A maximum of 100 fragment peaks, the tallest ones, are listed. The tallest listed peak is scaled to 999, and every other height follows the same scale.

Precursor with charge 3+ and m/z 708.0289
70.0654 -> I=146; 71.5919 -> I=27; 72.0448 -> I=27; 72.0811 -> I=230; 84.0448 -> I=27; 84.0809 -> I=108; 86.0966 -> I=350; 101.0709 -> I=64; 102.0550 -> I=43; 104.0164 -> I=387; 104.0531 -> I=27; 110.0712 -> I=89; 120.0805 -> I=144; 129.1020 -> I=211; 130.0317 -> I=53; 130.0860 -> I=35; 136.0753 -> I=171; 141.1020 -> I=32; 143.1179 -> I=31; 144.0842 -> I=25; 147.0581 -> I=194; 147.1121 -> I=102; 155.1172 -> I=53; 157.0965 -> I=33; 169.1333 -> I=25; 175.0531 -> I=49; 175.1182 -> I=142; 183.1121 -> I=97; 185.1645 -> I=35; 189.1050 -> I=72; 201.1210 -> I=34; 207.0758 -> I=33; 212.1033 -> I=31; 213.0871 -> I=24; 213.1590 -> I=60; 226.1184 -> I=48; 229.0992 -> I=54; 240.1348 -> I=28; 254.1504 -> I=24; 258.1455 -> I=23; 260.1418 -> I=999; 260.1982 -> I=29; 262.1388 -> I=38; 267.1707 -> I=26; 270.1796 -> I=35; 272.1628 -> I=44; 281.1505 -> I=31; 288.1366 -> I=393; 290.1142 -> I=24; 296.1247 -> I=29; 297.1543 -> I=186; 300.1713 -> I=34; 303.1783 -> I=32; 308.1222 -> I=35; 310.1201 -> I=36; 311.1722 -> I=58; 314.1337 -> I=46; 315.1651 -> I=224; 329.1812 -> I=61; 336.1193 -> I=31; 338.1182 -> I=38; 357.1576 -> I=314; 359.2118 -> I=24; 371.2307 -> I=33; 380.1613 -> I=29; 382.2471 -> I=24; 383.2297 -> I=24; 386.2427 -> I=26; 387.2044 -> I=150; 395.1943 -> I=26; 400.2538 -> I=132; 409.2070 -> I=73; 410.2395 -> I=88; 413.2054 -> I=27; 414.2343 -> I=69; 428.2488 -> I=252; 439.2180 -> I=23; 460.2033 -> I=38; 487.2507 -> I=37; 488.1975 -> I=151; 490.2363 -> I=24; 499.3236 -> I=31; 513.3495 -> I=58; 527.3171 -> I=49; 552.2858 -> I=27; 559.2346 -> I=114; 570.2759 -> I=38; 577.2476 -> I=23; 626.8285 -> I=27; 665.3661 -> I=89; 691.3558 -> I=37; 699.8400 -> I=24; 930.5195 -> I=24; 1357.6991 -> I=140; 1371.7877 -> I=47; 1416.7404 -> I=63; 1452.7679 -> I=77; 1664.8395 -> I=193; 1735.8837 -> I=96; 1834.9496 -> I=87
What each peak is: [(175.1182, "y1+ +R"), (513.3495, "y4+ +PIK"), (570.2759, "y9++"), (626.8285, "y10++ +I"), (1452.7679, "y12+ +TV"), (1664.8395, "y14+ +PD"), (1735.8837, "y15+ +A"), (1834.9496, "y16+ +V"), (288.1366, "b2+ +C(pam)I"), (387.2044, "b3+ +V"), (147.0581, "a1+"), (260.1418, "a2+"), (359.2118, "a3+"), (296.1247, "int PDT-H2O"), (314.1337, "int PDT"), (413.2054, "int PDTV"), (70.0654, "immonium P"), (72.0811, "immonium V"), (84.0448, "immonium E-H2O"), (84.0809, "immonium K-NH3"), (86.0966, "immonium L/I"), (102.0550, "immonium E"), (110.0712, "immonium H")]
Suggested sequence: C(pam)IVAPDTVIHC(pam)EGEPIKR - 60%
Observed mass: 2121.065 Da

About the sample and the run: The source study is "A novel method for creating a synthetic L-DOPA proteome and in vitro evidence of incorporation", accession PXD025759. Sample: Homo sapiens. Experimental condition: strain: SH-SY5Y; material: cell lysate tryptic digest (pooled, untreated cells); treatment: none (unconverted control digest); dose: none. Digestion protease: trypsin. Mass spectrometer used: Q Exactive.